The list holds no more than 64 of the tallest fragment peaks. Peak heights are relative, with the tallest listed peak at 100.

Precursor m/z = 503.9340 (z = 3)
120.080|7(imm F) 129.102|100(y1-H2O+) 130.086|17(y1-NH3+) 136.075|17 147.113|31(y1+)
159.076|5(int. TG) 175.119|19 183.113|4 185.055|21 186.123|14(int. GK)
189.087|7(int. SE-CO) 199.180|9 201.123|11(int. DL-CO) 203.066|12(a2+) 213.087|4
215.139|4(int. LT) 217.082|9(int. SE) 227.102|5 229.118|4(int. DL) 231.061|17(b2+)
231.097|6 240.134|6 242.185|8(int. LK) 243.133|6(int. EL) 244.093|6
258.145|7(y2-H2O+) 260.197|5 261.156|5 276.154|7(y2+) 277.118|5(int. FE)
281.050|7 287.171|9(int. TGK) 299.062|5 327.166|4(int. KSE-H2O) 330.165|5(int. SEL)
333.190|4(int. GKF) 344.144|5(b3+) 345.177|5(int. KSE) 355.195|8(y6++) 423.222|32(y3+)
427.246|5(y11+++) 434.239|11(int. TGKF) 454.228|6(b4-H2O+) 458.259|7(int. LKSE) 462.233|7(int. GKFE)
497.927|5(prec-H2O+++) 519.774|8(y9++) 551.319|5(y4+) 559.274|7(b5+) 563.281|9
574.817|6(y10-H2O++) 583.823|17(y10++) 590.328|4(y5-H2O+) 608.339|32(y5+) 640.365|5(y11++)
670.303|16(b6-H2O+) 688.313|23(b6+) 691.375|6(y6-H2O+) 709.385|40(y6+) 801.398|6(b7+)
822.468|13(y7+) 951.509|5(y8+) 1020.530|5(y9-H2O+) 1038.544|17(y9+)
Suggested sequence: DDLKSELTGKFEK (prob. 0.99)
Mods: none | Error: +5.2 ppm | Explained intensity: 83% | Cleavages seen: 11 of 12 | From protein: Annexin A5 (ANXA5, P08758) | Protein positions: 67-79 | Taxon: Homo sapiens

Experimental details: Biological source: Homo sapiens. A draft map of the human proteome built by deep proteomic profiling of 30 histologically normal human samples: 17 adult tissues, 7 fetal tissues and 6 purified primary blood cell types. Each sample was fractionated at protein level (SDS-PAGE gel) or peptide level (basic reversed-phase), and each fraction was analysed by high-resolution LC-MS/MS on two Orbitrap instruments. Sample details: clinical group: histologically normal; time: fetal; material: testis; extract: basic reversed-phase peptide fractionation; method: basic reversed-phase fractionation, LTQ Orbitrap Elite; fraction: 29. Fragmentation used: HCD.